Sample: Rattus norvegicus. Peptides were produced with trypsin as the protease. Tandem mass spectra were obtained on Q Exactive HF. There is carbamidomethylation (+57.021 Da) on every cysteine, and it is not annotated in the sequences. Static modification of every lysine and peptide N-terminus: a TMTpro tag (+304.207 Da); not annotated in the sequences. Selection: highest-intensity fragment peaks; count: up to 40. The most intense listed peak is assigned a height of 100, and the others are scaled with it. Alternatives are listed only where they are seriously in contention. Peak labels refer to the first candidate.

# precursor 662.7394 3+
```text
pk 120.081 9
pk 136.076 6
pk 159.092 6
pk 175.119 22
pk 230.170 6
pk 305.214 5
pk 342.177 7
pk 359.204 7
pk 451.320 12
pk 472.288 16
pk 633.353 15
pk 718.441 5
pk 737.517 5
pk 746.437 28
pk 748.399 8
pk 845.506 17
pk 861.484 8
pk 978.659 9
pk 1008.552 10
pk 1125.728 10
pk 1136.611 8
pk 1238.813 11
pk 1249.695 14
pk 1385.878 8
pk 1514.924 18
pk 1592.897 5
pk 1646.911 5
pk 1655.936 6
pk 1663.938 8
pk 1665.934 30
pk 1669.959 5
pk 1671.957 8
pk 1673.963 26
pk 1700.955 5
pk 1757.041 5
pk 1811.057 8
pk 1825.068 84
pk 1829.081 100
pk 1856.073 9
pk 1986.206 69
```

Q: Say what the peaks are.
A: 175.119: y1+ +R; 359.204: y3+ +PS; 472.288: y4+ +L; 748.399: y6+ +FE; 861.484: y7+ +L; 1008.552: y8+ +F; 1136.611: y9+ +Q; 1249.695: y10+ +L; 737.517: b1+ +K; 978.659: b3+ +LQ; 1125.728: b4+ +F; 1238.813: b5+ +L; 1385.878: b6+ +F; 1514.924: b7+ +E; 342.177: y3-NH3+; 1986.206: parent+; 120.081: imm(F); 305.214: whole tag

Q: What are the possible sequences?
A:
- KLQFLFELPSR (confidence 0.99)